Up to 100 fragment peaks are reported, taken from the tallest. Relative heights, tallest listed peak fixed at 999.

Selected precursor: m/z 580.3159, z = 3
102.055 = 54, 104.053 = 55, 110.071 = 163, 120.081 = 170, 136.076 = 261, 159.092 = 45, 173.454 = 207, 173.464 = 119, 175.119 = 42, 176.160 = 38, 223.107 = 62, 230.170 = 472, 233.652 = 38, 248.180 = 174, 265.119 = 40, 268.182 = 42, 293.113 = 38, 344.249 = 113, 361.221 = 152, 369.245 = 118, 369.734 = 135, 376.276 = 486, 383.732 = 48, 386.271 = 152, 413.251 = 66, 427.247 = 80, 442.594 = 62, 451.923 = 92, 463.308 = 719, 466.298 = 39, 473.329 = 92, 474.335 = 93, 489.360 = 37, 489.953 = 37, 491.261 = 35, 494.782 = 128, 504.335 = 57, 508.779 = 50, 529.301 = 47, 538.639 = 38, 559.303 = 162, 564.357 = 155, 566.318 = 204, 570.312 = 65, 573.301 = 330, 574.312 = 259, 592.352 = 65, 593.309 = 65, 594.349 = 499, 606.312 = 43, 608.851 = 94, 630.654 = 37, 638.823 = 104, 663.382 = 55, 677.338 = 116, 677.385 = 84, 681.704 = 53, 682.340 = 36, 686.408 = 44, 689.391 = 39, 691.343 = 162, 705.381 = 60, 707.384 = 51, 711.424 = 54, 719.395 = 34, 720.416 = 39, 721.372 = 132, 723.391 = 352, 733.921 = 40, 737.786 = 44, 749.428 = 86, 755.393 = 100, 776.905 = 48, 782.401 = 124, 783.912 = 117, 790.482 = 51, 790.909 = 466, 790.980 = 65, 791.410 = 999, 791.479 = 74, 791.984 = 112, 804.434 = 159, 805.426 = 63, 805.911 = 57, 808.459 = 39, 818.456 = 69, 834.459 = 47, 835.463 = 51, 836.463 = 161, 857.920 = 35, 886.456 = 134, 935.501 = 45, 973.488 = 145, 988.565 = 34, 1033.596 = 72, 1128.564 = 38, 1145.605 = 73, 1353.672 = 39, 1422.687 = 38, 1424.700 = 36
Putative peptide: (+229.16)-RPPWSYEMSK(+229.16)
Conf.: high, 99%
Modifications: a TMT 6/10/11-plex tag on the N-terminus and a TMT 6/10/11-plex tag on K10 | Chemical formula: C74[13C]8H125N17[15N]2O20S | Monoisotopic mass: 1737.9278 Da | Bonds covered: 7 of 9 | Protein: Guanine nucleotide-binding protein-like 1 (GNL1, P36915) | Position in protein: 132-141 | Residues whose order the peaks leave open: P2-W4
Assignments: 102.06 (imm. E), 104.05 (imm. M), 136.08 (imm. Y), 159.09 (imm. W), 230.17 (tag ion), 233.65 (b2-NH3^2+), 376.28 (y1), 383.73 (b4^2+), 386.27 (b1), 427.25 (b5^2+), 463.31 (y2), 466.30 (b2-NH3), 508.78 (b6^2+), 573.30 (b7^2+), 574.31 (parent-H2O^3+), 594.35 (y3), 638.82 (b8^2+), 677.34 (y9^2+), 682.34 (b9^2+), 705.38 (y4-H2O), 723.39 (y4), 749.43 (b4-NH3), 836.46 (b5-NH3), 886.46 (y5), 973.49 (y6), 1128.56 (b7-NH3), 1145.61 (b7), 1353.67 (y9)

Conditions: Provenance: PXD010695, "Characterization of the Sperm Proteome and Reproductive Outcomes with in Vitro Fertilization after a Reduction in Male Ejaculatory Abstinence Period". The sample was taken from Homo sapiens. Conditions of this sample: material: sperm from semen; clinical group: normal. The digest was prepared with trypsin. Fragmentation was carried out by HCD, with Orbitrap Fusion as the instrument.